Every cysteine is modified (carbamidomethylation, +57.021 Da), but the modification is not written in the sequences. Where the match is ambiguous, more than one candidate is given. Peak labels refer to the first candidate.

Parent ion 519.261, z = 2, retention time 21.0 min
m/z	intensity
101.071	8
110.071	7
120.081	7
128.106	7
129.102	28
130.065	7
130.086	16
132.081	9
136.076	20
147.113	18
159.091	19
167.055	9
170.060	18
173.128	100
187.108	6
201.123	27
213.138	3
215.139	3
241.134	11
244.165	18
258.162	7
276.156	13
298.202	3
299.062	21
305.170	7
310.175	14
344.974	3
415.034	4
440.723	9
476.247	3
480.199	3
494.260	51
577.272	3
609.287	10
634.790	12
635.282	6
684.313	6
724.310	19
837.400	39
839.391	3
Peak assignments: 147.113: y1 | 310.175: y2 | 494.260: y4 | 609.287: y5 | 724.310: y6 | 837.400: y7 | 201.123: b2 | 129.102: y1-H2O | 130.086: y1-NH3 | 476.247: y4-H2O | 173.128: a2 | 136.076: immonium Y
Candidates:
  TVIN[+0.9840]DPSYK - 99%
PTMs: deamidation on N4
Calculated mass: 1036.5077 Da
Explained intensity: 60%
Backbone bonds with an ion: 6 of 8
Order not shown by the fragments: T1-V2, P6-S7

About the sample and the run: The sample under study is from Homo sapiens. Recorded for this sample: method: Q Exactive, LC-MS/MS. Proteolytic enzyme: trypsin. Fragmentation by HCD.